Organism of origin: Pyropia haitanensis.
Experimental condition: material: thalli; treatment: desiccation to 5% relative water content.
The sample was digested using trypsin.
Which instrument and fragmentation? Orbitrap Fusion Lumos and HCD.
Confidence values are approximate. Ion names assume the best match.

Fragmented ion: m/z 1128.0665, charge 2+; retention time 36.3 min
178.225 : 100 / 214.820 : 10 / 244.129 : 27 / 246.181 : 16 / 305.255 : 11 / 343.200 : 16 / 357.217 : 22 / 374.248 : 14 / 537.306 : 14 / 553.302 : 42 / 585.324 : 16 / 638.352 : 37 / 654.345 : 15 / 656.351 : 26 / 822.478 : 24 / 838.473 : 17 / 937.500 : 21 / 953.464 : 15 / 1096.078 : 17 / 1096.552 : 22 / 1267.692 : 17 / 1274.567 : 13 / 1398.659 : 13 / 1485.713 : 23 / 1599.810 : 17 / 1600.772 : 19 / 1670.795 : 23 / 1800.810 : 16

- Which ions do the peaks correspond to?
  - 244.129: b2
- 246.181: y2
- 343.200: b3
- 357.217: y3-NH3
- 537.306: y4
- 585.324: b5
- 638.352: y5
- 656.351: b6
- 822.478: y7
- 937.500: y8
- 1485.713: y13
- 1600.772: b15-NH3
- 1670.795: y15

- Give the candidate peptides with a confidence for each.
  KDVLEANSM(+15.99)NSIDAITYQVK
P(correct): 0.99

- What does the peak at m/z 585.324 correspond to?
  The ion b5 accounts for m/z 585.324: the first 5 residues (KDVLE), charge 1+.

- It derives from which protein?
  Cytochrome c6 (petJ, M9PRP8), residues 58 to 77.

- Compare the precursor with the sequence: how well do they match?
  The m/z should be 1128.0648 in theory, so the error is +1.5 ppm.